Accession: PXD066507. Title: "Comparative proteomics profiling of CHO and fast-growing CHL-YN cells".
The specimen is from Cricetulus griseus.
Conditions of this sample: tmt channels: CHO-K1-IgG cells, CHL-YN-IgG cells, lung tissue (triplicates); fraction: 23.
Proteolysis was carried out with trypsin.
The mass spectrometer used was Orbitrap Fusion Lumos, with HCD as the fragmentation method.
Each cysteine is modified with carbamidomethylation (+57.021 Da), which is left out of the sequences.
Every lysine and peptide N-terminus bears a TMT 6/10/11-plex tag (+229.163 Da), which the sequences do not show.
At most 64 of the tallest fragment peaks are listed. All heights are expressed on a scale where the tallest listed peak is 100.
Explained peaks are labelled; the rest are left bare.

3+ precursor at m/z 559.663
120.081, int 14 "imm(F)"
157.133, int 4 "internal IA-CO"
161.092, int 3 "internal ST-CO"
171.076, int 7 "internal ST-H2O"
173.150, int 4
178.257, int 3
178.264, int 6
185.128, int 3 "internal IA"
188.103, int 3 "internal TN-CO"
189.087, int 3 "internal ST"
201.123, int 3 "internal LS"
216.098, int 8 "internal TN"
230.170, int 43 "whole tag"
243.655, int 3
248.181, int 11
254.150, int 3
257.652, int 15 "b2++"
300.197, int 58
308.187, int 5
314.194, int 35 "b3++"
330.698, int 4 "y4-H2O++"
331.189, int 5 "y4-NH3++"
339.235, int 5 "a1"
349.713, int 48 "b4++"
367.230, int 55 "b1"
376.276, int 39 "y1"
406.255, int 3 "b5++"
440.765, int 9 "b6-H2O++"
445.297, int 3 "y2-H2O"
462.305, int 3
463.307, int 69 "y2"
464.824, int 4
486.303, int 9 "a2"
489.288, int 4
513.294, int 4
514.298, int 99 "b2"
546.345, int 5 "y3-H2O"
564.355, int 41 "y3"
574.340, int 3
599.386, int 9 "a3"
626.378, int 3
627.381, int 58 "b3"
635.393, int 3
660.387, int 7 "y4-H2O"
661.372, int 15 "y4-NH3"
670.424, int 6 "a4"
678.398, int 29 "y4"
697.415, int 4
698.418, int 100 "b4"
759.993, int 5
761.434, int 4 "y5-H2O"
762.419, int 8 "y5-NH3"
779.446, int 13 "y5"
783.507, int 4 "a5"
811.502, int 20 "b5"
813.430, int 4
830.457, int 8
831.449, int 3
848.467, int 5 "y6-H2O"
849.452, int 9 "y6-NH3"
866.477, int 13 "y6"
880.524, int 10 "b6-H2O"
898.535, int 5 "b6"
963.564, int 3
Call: HFIALSTNTSK
ID confidence: 99%
Molecular formula: C70[13C]8H127N17[15N]2O21 | Intensity explained: 86% | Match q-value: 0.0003 | From protein: Glucose-6-phosphate isomerase (GPI, P50309) | Residues: 242-252 | Taxon: Cricetulus griseus | Order taken from the database: none